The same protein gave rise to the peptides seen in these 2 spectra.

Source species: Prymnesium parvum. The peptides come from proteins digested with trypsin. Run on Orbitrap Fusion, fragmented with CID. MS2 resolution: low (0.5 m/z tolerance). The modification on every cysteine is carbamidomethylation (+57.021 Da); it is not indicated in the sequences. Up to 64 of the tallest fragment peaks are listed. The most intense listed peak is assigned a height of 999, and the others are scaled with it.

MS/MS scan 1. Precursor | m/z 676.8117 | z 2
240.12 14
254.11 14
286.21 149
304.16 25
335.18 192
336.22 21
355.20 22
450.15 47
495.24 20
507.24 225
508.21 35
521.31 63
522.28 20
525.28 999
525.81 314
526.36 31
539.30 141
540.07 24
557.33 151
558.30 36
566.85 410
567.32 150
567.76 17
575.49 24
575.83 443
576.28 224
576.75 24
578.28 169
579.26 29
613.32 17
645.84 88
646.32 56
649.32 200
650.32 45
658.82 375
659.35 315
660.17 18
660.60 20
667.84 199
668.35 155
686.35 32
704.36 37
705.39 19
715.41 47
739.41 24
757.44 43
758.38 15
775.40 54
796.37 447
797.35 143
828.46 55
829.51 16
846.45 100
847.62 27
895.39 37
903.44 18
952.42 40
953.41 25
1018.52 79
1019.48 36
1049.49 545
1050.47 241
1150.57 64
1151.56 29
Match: TTTPGVFAAGDCR
Estimated probability: 0.99
Other contenders: none close
Marked peaks:
mz,ion
286.21,b3-18
304.16,b3
335.18,y2
450.15,y3
507.24,y4
508.21,y4+i
525.28,y10^2
539.30,b6-18
557.33,b6
558.30,b6+i
566.85,y11-18^2
575.83,y11^2
578.28,y5
579.26,y5+i
649.32,y6
650.32,y6+i
667.84,precursor-18^2
686.35,b7-18
704.36,b7
705.39,b7+i
757.44,b8-18
775.40,b8
796.37,y7
797.35,y7+i
828.46,b9-18
829.51,b9-18+i
846.45,b9
847.62,b9+i
895.39,y8
952.42,y9
953.41,y9+i
1018.52,b11
1019.48,b11+i
1049.49,y10
1050.47,y10+i

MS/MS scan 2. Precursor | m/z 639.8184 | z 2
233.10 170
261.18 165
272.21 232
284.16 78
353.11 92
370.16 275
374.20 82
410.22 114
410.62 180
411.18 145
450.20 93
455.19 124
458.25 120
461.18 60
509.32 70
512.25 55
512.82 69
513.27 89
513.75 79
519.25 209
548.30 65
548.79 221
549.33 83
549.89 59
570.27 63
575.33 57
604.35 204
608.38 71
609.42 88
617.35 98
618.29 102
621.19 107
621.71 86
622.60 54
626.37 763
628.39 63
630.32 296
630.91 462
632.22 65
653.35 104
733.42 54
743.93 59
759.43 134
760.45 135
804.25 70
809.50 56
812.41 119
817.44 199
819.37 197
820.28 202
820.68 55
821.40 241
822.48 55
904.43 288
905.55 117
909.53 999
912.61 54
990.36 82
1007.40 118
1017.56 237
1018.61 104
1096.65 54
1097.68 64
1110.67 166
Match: APSNPWPAWPR
Estimated probability: 0.99
Other contenders: none close
Marked peaks:
mz,ion
272.21,y2
353.11,b4-17
370.16,b4
450.20,b5-17
455.19,y7^2
458.25,y3
604.35,y10^2
608.38,y5-18
626.37,y5
630.91,precursor-18^2
653.35,b6
733.42,b7-17
812.41,y6
821.40,b8
822.48,b8+i
909.53,y7
1007.40,b9
1110.67,y9

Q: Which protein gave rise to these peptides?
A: Glutamate synthase (AB1Y20_009797, A0AB34K6B4).

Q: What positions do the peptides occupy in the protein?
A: APSNPWPAWPR (364-374), TTTPGVFAAGDCR (478-490).

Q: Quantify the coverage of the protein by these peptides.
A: They cover 5% of the protein, 24 of its 520 residues.